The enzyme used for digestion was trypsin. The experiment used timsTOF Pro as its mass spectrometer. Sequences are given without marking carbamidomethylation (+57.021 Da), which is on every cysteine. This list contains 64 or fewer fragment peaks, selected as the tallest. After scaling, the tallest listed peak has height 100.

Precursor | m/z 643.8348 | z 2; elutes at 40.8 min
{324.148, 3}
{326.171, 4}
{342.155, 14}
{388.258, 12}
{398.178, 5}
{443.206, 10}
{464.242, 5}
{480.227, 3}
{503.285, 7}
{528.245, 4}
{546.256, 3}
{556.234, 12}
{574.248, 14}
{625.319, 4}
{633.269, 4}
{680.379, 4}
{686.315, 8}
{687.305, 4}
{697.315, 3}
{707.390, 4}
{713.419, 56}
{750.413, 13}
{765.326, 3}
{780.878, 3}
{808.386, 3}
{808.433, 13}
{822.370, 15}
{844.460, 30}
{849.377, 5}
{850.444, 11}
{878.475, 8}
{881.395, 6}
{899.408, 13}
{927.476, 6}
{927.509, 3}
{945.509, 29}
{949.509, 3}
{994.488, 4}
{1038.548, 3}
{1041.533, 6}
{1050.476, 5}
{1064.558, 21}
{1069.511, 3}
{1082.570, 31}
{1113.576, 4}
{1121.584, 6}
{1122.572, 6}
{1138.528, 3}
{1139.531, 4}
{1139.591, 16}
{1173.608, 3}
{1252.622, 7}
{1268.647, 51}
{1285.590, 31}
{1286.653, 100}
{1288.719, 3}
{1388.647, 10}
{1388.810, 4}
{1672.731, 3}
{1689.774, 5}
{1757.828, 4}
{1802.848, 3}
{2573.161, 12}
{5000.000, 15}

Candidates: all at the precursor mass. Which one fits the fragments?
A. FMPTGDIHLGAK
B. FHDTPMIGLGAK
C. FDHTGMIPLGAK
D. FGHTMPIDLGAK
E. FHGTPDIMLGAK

D.

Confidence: 99%
Fragment ions: [(324.148, "b3-H2O"), (326.171, "internal PID"), (342.155, "b3"), (388.258, "y4"), (443.206, "b4"), (503.285, "y5"), (556.234, "b5-H2O"), (574.248, "b5"), (713.419, "y7"), (844.460, "y8"), (881.395, "b8-H2O"), (899.408, "b8"), (927.509, "y9-H2O"), (945.509, "y9"), (994.488, "b9-H2O"), (1064.558, "y10-H2O"), (1069.511, "b10"), (1082.570, "y10"), (1121.584, "y11-H2O"), (1122.572, "y11-NH3"), (1139.591, "y11"), (1286.653, "precursor")]